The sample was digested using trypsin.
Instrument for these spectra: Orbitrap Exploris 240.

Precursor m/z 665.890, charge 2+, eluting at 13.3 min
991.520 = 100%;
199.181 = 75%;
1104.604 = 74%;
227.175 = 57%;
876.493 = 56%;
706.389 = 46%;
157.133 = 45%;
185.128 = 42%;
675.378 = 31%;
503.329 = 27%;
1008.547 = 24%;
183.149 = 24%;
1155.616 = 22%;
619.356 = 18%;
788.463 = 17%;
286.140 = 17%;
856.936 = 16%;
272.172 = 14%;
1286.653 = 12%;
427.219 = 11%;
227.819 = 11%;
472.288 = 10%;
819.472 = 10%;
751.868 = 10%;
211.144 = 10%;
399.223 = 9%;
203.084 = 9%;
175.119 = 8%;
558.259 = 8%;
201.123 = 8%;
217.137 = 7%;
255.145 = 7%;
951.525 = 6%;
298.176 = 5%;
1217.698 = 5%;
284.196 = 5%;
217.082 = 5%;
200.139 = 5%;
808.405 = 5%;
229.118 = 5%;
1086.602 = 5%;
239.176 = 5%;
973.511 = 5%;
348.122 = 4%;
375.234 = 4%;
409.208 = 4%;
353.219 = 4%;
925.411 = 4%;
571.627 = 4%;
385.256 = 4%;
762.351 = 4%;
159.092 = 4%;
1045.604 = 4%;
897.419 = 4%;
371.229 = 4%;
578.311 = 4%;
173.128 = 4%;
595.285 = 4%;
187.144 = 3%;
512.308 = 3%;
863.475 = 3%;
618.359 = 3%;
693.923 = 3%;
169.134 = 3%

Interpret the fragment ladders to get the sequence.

For precursor m/z 665.890 and charge 2+: neutral mass 1329.765 Da.

Reading from the C-terminal end, the y series starts at water plus a proton (19.018):
y1 175.119: +156.101 = R
y2 272.172: +97.053 = P
y3 385.256: +113.084 = L/I
y4 472.288: +87.032 = S
y5 619.356: +147.068 = F
y6 706.389: +87.033 = S
y7 819.472: +113.083 = L/I
y8 876.493: +57.021 = G
y9 991.520: +115.027 = D
y10 1104.604: +113.084 = L/I
y11 1217.698: +113.094 = L/I
From the last y ion to the intact peptide (MH+): 113.07 = L/I

b ions in order from the N-terminus, measured from a proton (1.007):
b2 227.175: +226.168 = a gap consistent with L/I + L/I
b? 512.308: +285.133 = maybe E + R, or V + W; order not shown

LLIDGLSFSLPR, calculated mass 1329.766 Da, is the peptide that was matched. The masses do not tell L from I, so that choice is not read from the ladders.

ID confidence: 0.99
Ions assigned: 175.119: y1 +R, 272.172: y2 +P, 385.256: y3 +L, 472.288: y4 +S, 619.356: y5 +F, 706.389: y6 +S, 819.472: y7 +L, 876.493: y8 +G, 991.520: y9 +D, 1104.604: y10 +I, 1217.698: y11 +L, 227.175: b2 +LL, 512.308: b5 +IDG, 255.145: y2-17, 973.511: y9-18, 1086.602: y10-18, 199.181: a2, 173.128: internal LS-28, 183.149: internal LP-28, 201.123: internal LS, 211.144: internal LP, 229.118: internal ID, 286.140: internal IDG, 298.176: internal SLP, 399.223: internal LIDG